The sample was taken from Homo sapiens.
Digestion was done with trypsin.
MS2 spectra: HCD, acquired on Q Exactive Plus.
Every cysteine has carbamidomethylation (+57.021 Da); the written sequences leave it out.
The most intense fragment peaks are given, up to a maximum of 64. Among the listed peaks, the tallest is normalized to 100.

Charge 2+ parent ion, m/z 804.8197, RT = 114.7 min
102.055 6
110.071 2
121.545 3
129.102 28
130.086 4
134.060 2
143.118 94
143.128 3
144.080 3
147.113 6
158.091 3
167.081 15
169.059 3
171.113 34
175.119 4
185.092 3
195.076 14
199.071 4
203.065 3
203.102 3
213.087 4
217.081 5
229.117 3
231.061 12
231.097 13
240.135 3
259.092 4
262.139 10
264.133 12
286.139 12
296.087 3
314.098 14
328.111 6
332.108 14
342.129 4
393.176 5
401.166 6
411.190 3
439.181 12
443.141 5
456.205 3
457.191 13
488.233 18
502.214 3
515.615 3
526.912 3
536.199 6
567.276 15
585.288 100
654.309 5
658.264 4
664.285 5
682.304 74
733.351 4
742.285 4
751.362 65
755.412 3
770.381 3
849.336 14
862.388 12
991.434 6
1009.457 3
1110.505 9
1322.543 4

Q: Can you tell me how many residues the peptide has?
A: 14 amino acid residues.

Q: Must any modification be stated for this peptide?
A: Yes, this peptide has phosphorylation on S9.

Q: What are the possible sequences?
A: GLDDTEEPS(+79.97)PPEDK
Confidence in the match: secure

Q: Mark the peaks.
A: y5 585.288; a2 143.118; y7-H3PO4 751.362; b2 171.113; y1-H2O 129.102; y4 488.233; y5-H2O 567.276; internal DDT 332.108; internal DDT-H2O 314.098; y7 849.336; internal TEEP 457.191; internal TE 231.097; internal DD 231.061; b3 286.139; internal PPED 439.181; y2 262.139; b4 401.166; imm(E) 102.055; y1 147.113; y6-H3PO4 654.309; internal DT 217.081; internal TE-H2O 213.087; internal DT-H2O 199.071; internal EE 259.092; y1-NH3 130.086; internal PED 342.129; b7-H2O 742.285; internal DD-CO 203.065; internal TE-CO 203.102; internal LD 229.117; b5 502.214

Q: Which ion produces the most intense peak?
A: m/z 585.288: y5, the last 5 residues (PPEDK), charge 1+.

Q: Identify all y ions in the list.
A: y1, y2, y4, y5 and y7.

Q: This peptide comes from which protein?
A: Serine/threonine-protein kinase D3 (PRKD3, O94806), residues 356 to 369.